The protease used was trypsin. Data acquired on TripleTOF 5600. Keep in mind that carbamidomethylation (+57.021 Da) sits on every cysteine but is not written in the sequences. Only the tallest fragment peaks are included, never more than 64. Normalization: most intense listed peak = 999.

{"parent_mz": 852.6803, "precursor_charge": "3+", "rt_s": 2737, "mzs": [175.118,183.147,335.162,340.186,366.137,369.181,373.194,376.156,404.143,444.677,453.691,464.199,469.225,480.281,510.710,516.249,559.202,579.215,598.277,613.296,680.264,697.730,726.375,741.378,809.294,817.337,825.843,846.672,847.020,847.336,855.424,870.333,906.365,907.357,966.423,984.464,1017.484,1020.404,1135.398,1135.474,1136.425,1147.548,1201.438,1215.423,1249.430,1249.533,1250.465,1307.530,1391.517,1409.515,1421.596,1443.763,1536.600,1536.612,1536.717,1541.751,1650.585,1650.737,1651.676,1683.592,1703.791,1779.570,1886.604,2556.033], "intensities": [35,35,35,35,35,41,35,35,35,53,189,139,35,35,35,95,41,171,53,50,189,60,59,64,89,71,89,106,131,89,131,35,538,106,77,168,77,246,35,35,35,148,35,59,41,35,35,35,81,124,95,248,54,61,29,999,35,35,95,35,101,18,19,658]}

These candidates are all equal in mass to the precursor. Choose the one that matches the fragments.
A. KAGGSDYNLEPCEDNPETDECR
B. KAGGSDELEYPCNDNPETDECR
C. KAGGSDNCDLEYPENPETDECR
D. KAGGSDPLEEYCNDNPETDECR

The peptide is KAGGSDPLEEYCNDNPETDECR (D).

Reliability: high
Peak identities: 175.118 [y1], 464.199 [y3], 579.215 [y4], 680.264 [y5], 809.294 [y6], 906.365 [y7], 453.691 [y7++], 1020.404 [y8], 510.710 [y8++], 1409.515 [y11], 516.249 [b6], 613.296 [b7], 726.375 [b8], 855.424 [b9], 984.464 [b10], 1147.548 [b11], 1421.596 [b13], 1536.612 [b14], 825.843 [b15++], 444.677 [y7-H2O++], 1391.517 [y11-H2O], 1683.592 [y13-H2O], 817.337 [b15-NH3++], 846.672 [precursor-H2O+++], 847.020 [precursor-NH3+++], 2556.033 [precursor], 340.186 [int(PLE)]